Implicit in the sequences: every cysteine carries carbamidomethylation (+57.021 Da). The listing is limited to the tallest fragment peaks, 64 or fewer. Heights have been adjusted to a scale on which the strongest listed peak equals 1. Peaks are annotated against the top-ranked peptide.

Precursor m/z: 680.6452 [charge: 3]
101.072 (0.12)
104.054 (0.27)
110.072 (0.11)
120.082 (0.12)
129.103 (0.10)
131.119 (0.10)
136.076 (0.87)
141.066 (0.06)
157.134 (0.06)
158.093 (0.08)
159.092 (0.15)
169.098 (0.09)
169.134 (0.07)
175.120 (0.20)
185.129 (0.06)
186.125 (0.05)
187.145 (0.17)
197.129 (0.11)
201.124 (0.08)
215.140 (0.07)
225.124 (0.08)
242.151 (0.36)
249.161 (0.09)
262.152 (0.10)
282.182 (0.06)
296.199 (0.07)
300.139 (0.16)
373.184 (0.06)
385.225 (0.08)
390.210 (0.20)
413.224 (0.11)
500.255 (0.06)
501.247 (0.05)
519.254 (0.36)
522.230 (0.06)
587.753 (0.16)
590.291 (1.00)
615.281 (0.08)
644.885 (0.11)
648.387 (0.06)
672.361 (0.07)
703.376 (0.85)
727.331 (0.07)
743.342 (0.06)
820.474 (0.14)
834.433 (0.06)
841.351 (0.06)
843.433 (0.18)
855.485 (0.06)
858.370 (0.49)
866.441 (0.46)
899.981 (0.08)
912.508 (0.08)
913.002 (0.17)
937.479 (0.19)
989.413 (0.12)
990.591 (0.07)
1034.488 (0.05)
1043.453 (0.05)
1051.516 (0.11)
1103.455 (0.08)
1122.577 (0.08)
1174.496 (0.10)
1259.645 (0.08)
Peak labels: y1 +R (175.120) | y2 +S (262.152) | y3 +Q (390.210) | y4 +E (519.254) | y5 +A (590.291) | y6 +L (703.376) | y7 +Y (866.441) | y8 +A (937.479) | y9 +N (1051.516) | b3 +MPA (300.139) | b4 +I (413.224) | b5 +S (500.255) | b6 +D (615.281) | b7 +Q (743.342) | b8 +D (858.370) | b9 +M (989.413) | b10 +N (1103.455) | b11 +A (1174.496) | y1-NH3 (158.093) | y3-NH3 (373.184) | y4-H2O (501.247) | y9-NH3 (1034.488) | b8-NH3 (841.351) | a4 (385.225) | int. AI-CO (157.134) | int. PA (169.098) | int. AI (185.129) | int. IS (201.124) | int. PAI (282.182) | Imm-Q (101.072) | Imm-M (104.054) | Imm-Y (136.076)
Possible identities:
1. MPAISDQDMNAYLAEQSR: 0.99
Modifications: none
Chemical formula: C84H134N24O31S2
Measured neutral mass: 2038.914 Da
Residues the ladder does not order: M1-A3

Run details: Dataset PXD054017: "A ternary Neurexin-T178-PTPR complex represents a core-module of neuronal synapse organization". Species in the dataset: Mus musculus and Rattus norvegicus. The digesting enzyme was trypsin. The data were collected using HCD fragmentation.